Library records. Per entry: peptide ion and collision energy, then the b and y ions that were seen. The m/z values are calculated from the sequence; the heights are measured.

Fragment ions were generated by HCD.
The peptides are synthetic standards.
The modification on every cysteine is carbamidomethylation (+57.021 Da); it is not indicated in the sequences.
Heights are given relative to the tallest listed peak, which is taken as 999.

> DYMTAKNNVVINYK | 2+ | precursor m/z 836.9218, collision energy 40
147.113 884 y1
279.098 999 b2
310.176 719 y2
410.138 155 b3
424.219 494 y3
537.303 226 y4
582.223 94 b5
636.372 176 y5
938.404 192 b8

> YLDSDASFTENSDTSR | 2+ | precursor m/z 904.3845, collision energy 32
262.151 122 y2
277.155 351 b2
363.199 310 y3
392.182 142 b3
565.258 89 y5
679.301 291 y6
808.343 332 y7
909.391 999 y8
1056.459 631 y9
1143.491 959 y10
1214.528 727 y11
1329.555 381 y12
1416.587 354 y13
1531.614 619 y14

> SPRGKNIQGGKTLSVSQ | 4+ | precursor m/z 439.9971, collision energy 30
147.076 999 y1
234.108 340 y2
320.680 159 b6^2+
375.216 54 b11^3+
377.222 374 b7^2+
408.898 57 b12^3+
410.232 83 y8^2+
441.251 237 b8^2+
446.593 89 b13^3+
469.762 89 b9^2+
472.932 52 y14^3+
475.604 224 b14^3+
498.273 152 b10^2+
508.627 215 b15^3+
526.310 397 b5
537.637 369 b16^3+
562.320 405 b11^2+
612.844 363 b12^2+
640.353 270 b6
669.386 292 b13^2+
712.902 473 b14^2+
753.437 245 b7
762.436 90 y7
762.436 90 b15^2+
881.495 124 b8

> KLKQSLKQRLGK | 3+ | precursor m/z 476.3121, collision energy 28
147.113 24 y1
204.134 16 y2
242.186 44 b2
301.193 22 y5^2+
317.218 9 y3
365.240 39 y6^2+
413.779 71 b7^2+
421.782 25 y7^2+
465.298 120 y8^2+
473.319 24 y4
529.327 146 y9^2+
555.859 23 b9^2+
585.372 49 b5
593.375 579 y10^2+
601.378 192 y5
612.401 21 b10^2+
640.912 88 b11^2+
649.917 999 y11^2+
698.456 50 b6
729.473 131 y6
826.551 11 b7
842.557 19 y7
929.589 45 y8
1057.648 24 y9

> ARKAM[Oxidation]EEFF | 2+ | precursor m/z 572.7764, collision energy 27
166.086 200 y1
228.146 50 b2
313.155 407 y2
352.181 48 b6^2+
356.240 30 b3
416.703 411 b7^2+
427.278 41 b4
442.197 13 y3
490.237 999 b8^2+
571.240 11 y4
574.313 85 b5
703.356 104 b6
718.275 11 y5
832.398 466 b7
917.407 24 y7
979.467 138 b8

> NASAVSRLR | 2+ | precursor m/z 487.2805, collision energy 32
175.119 999 y1
186.087 983 b2
266.172 37 y4^2+
273.119 248 b3
288.203 156 y2
315.706 101 y5^2+
344.156 150 b4
351.224 98 y6^2+
394.741 490 y7^2+
430.259 635 y8^2+
443.225 57 b5
444.304 64 y3
531.336 315 y4
630.405 350 y5
686.358 405 b7
701.442 334 y6
788.474 745 y7
799.442 274 b8
859.511 93 y8

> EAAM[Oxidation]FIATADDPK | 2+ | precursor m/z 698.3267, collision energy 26
147.113 27 y1
201.087 143 b2
244.166 999 y2
272.124 173 b3
359.193 82 y3
415.716 2 y8^2+
419.159 179 b4
489.251 8 y9^2+
545.257 180 y5
562.768 143 y10^2+
566.228 116 b5
598.287 128 y11^2+
633.805 13 y12^2+
646.304 310 y6
679.312 82 b6
717.341 823 y7
750.349 28 b7
830.425 350 y8
851.397 9 b8
922.434 4 b9
977.494 359 y9
1037.461 4 b10
1124.529 70 y10
1152.488 18 b11
1195.566 38 y11
1266.604 2 y12

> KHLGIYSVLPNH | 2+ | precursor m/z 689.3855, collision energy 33
156.077 999 y1
266.161 146 b2
270.120 79 y2
367.172 620 y3
379.245 109 b3
480.257 114 y4
549.351 66 b5
579.325 19 y5
625.338 133 y11^2+
666.357 40 y6
712.414 23 b6
799.446 20 b7
829.420 80 y7
898.515 68 b8
999.526 70 y9
1011.599 159 b9
1112.610 87 y10
1222.694 42 b11

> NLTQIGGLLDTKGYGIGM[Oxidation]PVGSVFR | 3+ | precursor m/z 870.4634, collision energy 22
175.119 15 y1
228.134 280 b2
329.182 113 b3
381.219 58 y7^2+
457.241 176 b4
483.247 26 y9^2+
508.288 14 y4
539.789 25 y10^2+
565.309 49 y5
568.300 38 y11^2+
570.325 280 b5
627.346 56 b6
649.832 15 y12^2+
656.367 21 b13^2+
678.342 22 y13^2+
684.367 23 b7
737.899 15 b14^2+
742.390 37 y14^2+
761.430 295 y7
766.409 37 b15^2+
792.914 82 y15^2+
797.452 101 b8
822.951 48 b16^2+
850.427 154 y16^2+
906.969 189 y17^2+
908.466 35 y8
924.980 83 b18^2+
963.511 79 y18^2+
965.487 145 y9
992.022 192 y19^2+
1020.533 999 y20^2+
1025.563 31 b10
1077.075 411 y21^2+
1078.571 34 y10
1135.593 58 y11
1141.104 247 y22^2+
1191.628 384 y23^2+
1474.790 37 b14
1531.812 19 b15